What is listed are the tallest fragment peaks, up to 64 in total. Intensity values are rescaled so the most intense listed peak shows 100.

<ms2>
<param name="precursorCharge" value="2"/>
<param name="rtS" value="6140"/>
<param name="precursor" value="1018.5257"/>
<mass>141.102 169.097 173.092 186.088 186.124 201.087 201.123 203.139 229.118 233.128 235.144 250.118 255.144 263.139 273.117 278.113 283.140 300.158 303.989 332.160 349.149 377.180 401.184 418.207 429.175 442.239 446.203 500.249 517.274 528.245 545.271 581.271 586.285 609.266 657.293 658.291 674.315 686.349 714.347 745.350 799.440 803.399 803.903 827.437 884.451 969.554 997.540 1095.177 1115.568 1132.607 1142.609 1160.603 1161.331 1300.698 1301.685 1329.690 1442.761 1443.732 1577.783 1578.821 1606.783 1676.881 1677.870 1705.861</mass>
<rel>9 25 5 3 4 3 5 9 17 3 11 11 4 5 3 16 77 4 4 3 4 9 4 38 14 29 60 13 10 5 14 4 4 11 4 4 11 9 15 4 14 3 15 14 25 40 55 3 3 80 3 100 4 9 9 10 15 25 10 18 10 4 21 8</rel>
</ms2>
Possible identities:
#1 GRLDSGQLGLYPANYVEAI (0.99)
PTMs: none
Molecular formula: C91H142N24O29
Calculated mass: 2035.0375 Da
Error: -0.3 ppm
Intensity explained: 57%
Bonds covered: 10 of 18
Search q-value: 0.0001
Taxon: Felis catus
Observed mass: 2035.037 Da
What each peak is: y2 = 203.139, int(SGQ) = 273.117, int(PAN) = 283.140, int(YPA) = 332.160, int(ANY) = 349.149, int(NYV) = 377.180, b4 = 442.239, int(YPAN) = 446.203, int(PANYV) = 545.271, b6 = 586.285, int(PANYVE) = 674.315, b7 = 714.347, a8 = 799.440, b15++ = 803.399, b8 = 827.437, b9 = 884.451, b10 = 997.540, a11 = 1132.607, b11-H2O = 1142.609, b11 = 1160.603, b14 = 1442.761, y15-NH3 = 1577.783

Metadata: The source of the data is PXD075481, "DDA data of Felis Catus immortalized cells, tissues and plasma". Sample: Felis catus. Recorded for this sample: material: brain tissue; health: healthy. The protease used was trypsin. These are HCD spectra acquired on Q Exactive HF.